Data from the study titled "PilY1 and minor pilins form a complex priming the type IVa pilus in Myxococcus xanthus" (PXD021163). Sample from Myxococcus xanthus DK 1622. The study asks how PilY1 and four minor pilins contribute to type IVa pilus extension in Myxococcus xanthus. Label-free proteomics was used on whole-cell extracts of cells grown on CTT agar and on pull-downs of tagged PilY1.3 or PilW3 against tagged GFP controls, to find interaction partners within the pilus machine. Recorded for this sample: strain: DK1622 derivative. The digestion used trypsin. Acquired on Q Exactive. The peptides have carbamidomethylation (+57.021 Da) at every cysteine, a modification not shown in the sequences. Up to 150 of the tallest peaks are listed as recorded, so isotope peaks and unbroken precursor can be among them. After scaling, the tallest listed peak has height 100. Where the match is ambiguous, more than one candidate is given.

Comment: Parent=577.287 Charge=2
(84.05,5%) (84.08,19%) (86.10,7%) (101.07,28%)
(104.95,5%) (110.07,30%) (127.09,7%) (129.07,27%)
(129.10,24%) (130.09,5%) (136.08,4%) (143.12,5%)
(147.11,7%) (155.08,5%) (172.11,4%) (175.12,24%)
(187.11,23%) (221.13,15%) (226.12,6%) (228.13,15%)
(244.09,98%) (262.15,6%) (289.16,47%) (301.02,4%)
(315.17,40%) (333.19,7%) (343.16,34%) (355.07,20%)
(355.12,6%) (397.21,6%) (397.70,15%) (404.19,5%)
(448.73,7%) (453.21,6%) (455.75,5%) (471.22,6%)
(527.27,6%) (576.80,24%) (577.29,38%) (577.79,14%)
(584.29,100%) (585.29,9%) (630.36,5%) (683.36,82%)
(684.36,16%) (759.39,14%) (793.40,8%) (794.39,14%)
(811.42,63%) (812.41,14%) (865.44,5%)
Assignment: GADVQVGGHTGR, probability 99%
Modified residues: none | Chemical formula: C46H76N18O17 | Theoretical neutral mass: 1152.5636 Da | Share of listed intensity explained: 64% | Measured neutral mass: 1152.559 Da | Stretches of unproven order: G1-A2, G8-H9, T10-G11
Ions assigned: [(84.05, "imm Q-NH3"), (101.07, "a2"), (110.07, "imm H"), (129.07, "b2"), (175.12, "y1"), (228.13, "int(VQ)"), (244.09, "b3"), (315.17, "a4"), (333.19, "y3"), (343.16, "b4"), (397.21, "y8-H2O++"), (397.70, "y8-NH3++"), (453.21, "b5-H2O"), (455.75, "y9++"), (471.22, "b5"), (527.27, "y5"), (584.29, "y6"), (585.29, "y6 iso1"), (683.36, "y7"), (794.39, "y8-NH3"), (811.42, "y8"), (812.41, "y8 iso1")]